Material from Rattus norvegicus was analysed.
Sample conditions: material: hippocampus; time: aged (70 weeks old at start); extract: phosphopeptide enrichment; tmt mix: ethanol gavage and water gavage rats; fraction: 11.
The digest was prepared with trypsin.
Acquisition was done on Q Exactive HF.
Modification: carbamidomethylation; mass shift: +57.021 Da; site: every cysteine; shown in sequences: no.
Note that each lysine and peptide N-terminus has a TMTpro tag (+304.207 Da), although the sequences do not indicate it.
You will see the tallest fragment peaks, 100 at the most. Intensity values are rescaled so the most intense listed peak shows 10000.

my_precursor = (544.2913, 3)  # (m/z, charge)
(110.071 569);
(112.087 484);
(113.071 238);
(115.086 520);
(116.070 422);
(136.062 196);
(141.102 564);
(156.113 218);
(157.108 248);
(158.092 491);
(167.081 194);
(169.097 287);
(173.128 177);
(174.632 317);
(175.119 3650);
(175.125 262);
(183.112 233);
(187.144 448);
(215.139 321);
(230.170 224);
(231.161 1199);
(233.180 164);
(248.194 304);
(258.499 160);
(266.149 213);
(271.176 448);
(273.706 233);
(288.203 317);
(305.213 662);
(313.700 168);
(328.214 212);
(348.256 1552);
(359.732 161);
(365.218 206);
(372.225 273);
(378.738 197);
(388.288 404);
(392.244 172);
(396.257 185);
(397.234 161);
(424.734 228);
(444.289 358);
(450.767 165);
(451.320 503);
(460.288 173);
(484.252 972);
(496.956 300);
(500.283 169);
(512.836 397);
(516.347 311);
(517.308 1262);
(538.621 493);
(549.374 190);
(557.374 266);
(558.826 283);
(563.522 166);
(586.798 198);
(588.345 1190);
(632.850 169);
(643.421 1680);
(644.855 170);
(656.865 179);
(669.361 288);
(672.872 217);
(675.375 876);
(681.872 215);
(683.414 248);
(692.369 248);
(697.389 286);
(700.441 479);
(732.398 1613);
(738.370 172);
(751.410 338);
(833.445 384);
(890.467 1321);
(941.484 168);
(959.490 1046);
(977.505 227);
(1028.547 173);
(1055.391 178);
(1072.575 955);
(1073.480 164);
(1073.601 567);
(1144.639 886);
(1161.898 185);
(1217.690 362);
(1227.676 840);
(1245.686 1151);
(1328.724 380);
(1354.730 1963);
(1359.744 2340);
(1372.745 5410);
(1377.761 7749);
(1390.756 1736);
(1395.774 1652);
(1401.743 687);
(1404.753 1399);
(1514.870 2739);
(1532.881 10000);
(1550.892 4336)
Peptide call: RLS[+79.9663]GTGSAGATIR
Estimated confidence: 99%
Not ruled out: none
Monoisotopic mass: 1629.8524 Da
Precursor mass error: -0.2 ppm
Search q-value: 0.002
Protein's organism: Rattus norvegicus
Precursor neutral mass: 1629.852 Da
Peptide ends: one end was not made by the enzyme
Residues whose order the peaks leave open: L2-S3, A10-T11
Marked peaks: y1 175.119 | y2 288.203 | y4 460.288 | y5 517.308 | y6 588.345 | y7 675.375 | y8 732.398 | y9 833.445 | y10 890.467 | b1²⁺ 231.161 | y1-H2O 157.108 | y1-NH3 158.092 | y2-NH3 271.176 | y3-NH3 372.225 | y5-NH3 500.283 | y11-H3PO4 959.490 | y12-H3PO4 1072.575 | b2-NH3 557.374 | b3-H3PO4 643.421 | b4-H3PO4 700.441 | b9-H3PO4 1073.601 | b10-H3PO4 1144.639 | b11-H3PO4 1245.686 | imm(R-NH3) 112.087 | whole tag 305.213